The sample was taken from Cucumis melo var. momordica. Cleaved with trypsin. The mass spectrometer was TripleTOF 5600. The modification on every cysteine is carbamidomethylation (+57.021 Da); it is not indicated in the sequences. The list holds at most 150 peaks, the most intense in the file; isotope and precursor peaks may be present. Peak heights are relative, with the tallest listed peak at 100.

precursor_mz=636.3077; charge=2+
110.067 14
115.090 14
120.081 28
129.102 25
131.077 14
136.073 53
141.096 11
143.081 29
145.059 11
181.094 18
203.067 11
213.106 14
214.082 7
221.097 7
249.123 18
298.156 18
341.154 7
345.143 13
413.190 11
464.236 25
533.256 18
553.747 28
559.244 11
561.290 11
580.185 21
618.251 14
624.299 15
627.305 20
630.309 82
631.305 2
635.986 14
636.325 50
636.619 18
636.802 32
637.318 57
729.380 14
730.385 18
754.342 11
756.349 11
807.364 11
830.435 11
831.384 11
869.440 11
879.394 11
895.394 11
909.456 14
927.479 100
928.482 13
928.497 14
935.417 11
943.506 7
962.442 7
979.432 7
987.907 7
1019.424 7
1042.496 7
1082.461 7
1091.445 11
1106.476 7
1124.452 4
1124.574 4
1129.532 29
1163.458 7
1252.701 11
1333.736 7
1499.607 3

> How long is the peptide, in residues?
It contains 13 residues.

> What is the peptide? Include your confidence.
AASDPTVPDAEAK 99%

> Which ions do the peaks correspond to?
129.102 y1-H2O, 143.081 b2, 345.143 b4, 464.236 y9^2, 533.256 y5, 624.299 b7-H2O, 627.305 parent-H2O^2, 630.309 y6, 729.380 y7, 830.435 y8, 909.456 y9-H2O, 927.479 y9, 928.482 y9 iso1, 1042.496 y10, 1129.532 y11

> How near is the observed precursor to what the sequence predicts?
Calculation gives m/z 636.3093, hence an error of -2.6 ppm.

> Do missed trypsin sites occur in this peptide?
None.